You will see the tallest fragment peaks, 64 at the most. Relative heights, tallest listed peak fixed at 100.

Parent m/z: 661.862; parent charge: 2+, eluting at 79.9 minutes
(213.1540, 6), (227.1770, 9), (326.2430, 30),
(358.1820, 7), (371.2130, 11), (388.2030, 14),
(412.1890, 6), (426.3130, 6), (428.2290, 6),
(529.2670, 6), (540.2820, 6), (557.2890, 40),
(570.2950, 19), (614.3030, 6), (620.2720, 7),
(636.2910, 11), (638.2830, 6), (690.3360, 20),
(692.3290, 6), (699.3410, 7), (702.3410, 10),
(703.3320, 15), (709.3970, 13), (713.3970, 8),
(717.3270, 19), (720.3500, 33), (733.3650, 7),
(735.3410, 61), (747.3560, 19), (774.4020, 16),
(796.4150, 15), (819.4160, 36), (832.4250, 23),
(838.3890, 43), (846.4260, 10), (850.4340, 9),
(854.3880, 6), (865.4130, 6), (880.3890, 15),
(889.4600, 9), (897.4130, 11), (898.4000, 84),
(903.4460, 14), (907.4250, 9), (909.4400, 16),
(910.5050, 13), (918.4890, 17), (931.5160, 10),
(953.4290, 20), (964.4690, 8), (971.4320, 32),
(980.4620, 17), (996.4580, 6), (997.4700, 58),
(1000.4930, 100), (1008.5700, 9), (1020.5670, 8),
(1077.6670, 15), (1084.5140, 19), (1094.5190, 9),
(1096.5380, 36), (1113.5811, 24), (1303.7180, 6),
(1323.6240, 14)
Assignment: LLVHQRM(+31.99)HTR (very weak, 30%)
Marked peaks: y(7) (997.4700); y(8) (1096.5380); b(3) (326.2430); b(2) (227.1770)

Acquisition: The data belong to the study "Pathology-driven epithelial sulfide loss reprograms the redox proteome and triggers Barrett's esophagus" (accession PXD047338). Origin (species): Homo sapiens. The sample: material: esophageal biopsy. Digestion enzyme: trypsin. Data were collected on timsTOF Pro 2.